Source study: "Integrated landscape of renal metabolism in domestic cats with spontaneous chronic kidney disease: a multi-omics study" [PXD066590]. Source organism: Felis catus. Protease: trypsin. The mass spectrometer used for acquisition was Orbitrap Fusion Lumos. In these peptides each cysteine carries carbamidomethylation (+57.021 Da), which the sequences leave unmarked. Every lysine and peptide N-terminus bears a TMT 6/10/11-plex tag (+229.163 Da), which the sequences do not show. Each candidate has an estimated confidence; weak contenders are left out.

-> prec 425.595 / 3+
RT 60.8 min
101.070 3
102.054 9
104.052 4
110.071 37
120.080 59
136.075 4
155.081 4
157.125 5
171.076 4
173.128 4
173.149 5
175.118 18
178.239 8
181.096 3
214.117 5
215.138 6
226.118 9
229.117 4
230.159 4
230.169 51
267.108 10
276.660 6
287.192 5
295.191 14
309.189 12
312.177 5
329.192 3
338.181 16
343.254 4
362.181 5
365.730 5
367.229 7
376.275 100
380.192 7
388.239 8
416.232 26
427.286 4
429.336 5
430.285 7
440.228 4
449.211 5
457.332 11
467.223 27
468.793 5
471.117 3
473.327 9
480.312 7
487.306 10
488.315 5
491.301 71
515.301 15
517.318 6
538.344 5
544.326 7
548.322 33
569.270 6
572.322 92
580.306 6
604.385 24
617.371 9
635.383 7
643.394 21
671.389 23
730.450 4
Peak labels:
y1 376.275
y2 491.301
y3 604.385
b1 287.192
b2 416.232
b3 515.301
b4 572.322
b5 671.389
a2 388.239
a3 487.306
a4 544.326
a5 643.394
EV internal 229.117
imm E 102.054
tag ion 230.169
Hits:
1. GEVGVLDK [99%]
Modifications: only the fixed ones
Bonds covered: 7 of 7
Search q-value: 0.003
Taxon: Felis catus
Observed mass: 1273.763 Da
Stretches of unproven order: none